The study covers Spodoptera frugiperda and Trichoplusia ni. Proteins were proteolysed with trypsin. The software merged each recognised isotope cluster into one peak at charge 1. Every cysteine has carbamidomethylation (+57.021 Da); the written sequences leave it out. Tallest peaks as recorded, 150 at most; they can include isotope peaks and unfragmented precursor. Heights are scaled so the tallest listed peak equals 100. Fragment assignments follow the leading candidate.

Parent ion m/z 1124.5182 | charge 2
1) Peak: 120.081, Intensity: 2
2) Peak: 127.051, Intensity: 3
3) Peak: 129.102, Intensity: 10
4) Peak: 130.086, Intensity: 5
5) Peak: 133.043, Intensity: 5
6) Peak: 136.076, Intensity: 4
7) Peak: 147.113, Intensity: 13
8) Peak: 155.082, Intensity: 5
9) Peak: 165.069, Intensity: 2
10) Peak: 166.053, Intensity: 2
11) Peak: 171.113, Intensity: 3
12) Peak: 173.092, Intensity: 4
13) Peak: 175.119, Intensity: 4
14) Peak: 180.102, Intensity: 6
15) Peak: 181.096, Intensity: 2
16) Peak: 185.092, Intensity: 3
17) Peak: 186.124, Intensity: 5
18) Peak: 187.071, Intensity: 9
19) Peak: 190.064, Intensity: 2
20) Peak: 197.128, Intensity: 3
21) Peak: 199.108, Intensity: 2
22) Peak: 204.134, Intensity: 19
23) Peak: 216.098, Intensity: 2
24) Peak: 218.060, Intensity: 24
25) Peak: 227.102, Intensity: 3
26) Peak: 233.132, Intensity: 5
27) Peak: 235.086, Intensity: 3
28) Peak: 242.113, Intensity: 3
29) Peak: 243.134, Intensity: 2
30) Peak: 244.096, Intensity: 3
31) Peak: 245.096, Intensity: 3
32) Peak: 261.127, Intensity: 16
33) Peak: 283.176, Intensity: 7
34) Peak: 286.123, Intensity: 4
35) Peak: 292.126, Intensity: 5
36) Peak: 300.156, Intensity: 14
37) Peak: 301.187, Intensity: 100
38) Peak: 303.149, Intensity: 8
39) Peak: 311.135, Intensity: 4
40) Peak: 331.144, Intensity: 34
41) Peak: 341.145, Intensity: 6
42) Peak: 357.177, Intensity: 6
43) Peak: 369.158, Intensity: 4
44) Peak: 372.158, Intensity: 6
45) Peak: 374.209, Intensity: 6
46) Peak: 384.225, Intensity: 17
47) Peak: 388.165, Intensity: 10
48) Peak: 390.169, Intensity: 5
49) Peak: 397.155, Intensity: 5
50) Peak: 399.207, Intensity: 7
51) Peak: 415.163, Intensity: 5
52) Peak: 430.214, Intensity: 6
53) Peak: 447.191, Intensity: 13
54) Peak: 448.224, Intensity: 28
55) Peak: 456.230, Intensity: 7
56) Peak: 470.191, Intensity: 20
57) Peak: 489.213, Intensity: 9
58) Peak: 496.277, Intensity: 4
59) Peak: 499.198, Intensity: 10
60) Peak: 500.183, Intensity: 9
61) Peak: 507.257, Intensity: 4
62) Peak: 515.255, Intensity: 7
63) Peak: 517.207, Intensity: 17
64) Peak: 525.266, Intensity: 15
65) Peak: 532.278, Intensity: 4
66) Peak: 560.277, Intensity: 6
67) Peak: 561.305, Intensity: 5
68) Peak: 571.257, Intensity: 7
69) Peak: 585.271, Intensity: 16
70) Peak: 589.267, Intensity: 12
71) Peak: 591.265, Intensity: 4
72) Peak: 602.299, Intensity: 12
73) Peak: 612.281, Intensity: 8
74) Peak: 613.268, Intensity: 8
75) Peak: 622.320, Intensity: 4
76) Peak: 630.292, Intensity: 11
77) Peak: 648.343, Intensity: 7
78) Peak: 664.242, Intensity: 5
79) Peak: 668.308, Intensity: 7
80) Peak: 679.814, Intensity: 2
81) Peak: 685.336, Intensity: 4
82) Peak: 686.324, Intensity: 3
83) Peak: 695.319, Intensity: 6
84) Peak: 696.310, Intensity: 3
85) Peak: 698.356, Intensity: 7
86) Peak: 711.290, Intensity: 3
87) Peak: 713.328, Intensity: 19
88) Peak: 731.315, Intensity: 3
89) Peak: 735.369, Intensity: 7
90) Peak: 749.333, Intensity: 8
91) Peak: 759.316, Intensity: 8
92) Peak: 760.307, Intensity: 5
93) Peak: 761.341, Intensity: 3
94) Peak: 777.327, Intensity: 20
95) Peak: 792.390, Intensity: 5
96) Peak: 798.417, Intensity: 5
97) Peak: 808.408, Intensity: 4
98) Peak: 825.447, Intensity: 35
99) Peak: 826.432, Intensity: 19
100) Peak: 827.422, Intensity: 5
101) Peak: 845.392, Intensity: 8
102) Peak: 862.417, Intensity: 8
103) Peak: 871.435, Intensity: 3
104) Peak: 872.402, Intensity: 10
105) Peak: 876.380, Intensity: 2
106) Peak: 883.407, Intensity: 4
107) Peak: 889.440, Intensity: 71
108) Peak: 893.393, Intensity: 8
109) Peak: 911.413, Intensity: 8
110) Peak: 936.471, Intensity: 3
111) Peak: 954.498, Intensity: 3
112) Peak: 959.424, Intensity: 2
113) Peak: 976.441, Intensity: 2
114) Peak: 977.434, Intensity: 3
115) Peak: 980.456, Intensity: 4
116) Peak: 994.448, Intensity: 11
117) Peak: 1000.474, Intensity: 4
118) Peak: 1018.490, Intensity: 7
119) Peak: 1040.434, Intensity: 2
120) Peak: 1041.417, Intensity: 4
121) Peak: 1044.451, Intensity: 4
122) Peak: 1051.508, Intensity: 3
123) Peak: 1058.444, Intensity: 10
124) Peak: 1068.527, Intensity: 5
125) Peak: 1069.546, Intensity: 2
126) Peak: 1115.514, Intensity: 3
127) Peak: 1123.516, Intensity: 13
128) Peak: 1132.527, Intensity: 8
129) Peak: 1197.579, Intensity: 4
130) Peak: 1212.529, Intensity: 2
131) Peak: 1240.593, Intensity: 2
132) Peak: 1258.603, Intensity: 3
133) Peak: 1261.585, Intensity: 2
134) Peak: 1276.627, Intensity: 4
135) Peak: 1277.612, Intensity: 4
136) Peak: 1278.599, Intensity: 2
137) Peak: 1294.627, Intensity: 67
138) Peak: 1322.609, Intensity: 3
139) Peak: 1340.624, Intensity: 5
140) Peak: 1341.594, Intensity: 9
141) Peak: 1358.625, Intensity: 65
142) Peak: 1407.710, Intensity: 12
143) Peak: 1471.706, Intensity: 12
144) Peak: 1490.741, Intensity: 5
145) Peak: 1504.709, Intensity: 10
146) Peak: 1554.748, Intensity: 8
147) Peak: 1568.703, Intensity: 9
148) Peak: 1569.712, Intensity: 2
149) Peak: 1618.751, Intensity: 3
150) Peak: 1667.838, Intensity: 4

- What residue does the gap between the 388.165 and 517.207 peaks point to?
  That is a gap of 129.042, so it matches glutamate (E) (residue mass 129.043).

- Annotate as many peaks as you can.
  147.113,y1 +K
204.134,y2 +G
301.187,y3 +P
448.224,y4 +M(+15.99)
561.305,y5 +I
648.343,y6 +S
735.369,y7 +S
792.390,y8 +G
889.440,y9 +P
1018.490,y10 +E
1132.527,y11 +N
1261.585,y12 +E
1358.625,y13 +P
679.814,y13++
1471.706,y14 +L
1618.751,y15 +M(+15.99)
218.060,b2 +CG
331.144,b3 +L
388.165,b4 +G
517.207,b5 +E
630.292,b6 +L
777.327,b7 +M(+15.99)
129.102,y1-H2O
130.086,y1-NH3
186.124,y2-H2O
283.176,y3-H2O
384.225,y4-CH4SO
430.214,y4-H2O
825.447,y9-CH4SO
871.435,y9-H2O
1000.474,y10-H2O
1068.527,y11-CH4SO
1197.579,y12-CH4SO
1294.627,y13-CH4SO
1340.624,y13-H2O
1407.710,y14-CH4SO
1554.748,y15-CH4SO
1667.838,y16-CH4SO
499.198,b5-H2O
612.281,b6-H2O
713.328,b7-CH4SO
759.316,b7-H2O
872.402,b8-H2O
1212.529,b11-H2O
1341.594,b12-H2O
133.043,a1
190.064,a2
303.149,a3
489.213,a5
602.299,a6
749.333,a7
1115.514,precursor-H2O++
155.082,int(PG)
171.113,int(GL)
187.071,int(GE)
199.108,int(PE-CO)
227.102,int(PE)
233.132,int(LM(+15.99)-CO)
242.113,int(PGS)
243.134,int(EL)
245.096,int(M(+15.99)P)
261.127,int(LM(+15.99))
300.156,int(LGE)
341.145,int(PEN)
357.177,int(GLGE)
372.158,int(ELM(+15.99)-H2O)
374.209,int(LM(+15.99)L)
390.169,int(ELM(+15.99))
447.191,int(GELM(+15.99))
470.191,int(PENE)
589.267,int(PGSSIM(+15.99))

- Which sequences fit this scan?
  {"CGLGELM(+15.99)LPENEPGSSIM(+15.99)PGK": "99%"}

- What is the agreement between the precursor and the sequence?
  Referenced to the computed m/z of 1124.5183, the error is -0.1 ppm.

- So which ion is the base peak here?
  The ion observed at m/z 301.187 is y3. It represents the last 3 residues (PGK), charge 1+.

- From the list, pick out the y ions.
  y1, y2, y3, y4, y5, y6, y7, y8, y9, y10, y11, y12, y13, y14 and y15.